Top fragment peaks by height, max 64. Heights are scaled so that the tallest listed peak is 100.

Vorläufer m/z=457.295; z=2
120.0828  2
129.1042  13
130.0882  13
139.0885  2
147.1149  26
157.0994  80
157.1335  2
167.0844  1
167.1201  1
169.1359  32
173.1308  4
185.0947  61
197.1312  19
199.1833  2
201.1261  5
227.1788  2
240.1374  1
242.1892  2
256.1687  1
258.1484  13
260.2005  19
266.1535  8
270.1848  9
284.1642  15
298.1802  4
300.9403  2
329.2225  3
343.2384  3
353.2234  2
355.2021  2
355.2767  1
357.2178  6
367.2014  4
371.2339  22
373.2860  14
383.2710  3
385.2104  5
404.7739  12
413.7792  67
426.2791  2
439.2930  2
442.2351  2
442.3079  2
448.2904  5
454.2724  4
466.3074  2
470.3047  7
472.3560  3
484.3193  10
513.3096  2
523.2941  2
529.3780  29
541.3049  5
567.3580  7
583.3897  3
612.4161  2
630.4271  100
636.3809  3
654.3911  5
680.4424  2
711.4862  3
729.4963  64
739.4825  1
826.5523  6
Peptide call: SPVTGVLIK
Reliability: 0.99
Mods: none
Cleavages seen: 8 of 8
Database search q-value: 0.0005
Source protein: PTS glucose transporter subunit IIA (ypqE, A0A1D2KY84)
Species: Brochothrix thermosphacta
Cleavage: one end was not made by the enzyme
Stretches of unproven order: none
Fragment assignments: {"y1": 147.1149, "y2": 260.2005, "y3": 373.2860, "y4": 472.3560, "y5": 529.3780, "y6": 630.4271, "y7": 729.4963, "y8": 826.5523, "y8++": 413.7792, "b2": 185.0947, "b3": 284.1642, "b4": 385.2104, "b5": 442.2351, "b6": 541.3049, "b7": 654.3911, "y1-H2O": 129.1042, "y1-NH3": 130.0882, "y2-H2O": 242.1892, "y3-H2O": 355.2767, "y6-H2O": 612.4161, "y7-H2O": 711.4862, "y8-H2O++": 404.7739, "b2-H2O": 167.0844, "b3-H2O": 266.1535, "b4-H2O": 367.2014, "b6-H2O": 523.2941, "b7-H2O": 636.3809, "a2": 157.0994, "a3": 256.1687, "a4": 357.2178, "a6": 513.3096, "p-H2O++": 448.2904, "internal-PV-CO": 169.1359, "internal-VT-CO": 173.1308, "internal-PV": 197.1312, "internal-LI-CO": 199.1833, "internal-VT": 201.1261, "internal-LI": 227.1788, "internal-VTG-H2O": 240.1374, "internal-VTG": 258.1484, "internal-GVL": 270.1848, "internal-PVT": 298.1802, "internal-PVTG": 355.2021, "internal-TGVL": 371.2339, "internal-GVLI": 383.2710, "internal-PVTGV": 454.2724, "internal-PVTGVL": 567.3580}

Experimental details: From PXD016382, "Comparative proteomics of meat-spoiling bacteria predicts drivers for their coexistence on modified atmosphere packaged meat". Proteins were cut into peptides with trypsin. These are HCD spectra acquired on Q Exactive HF-X.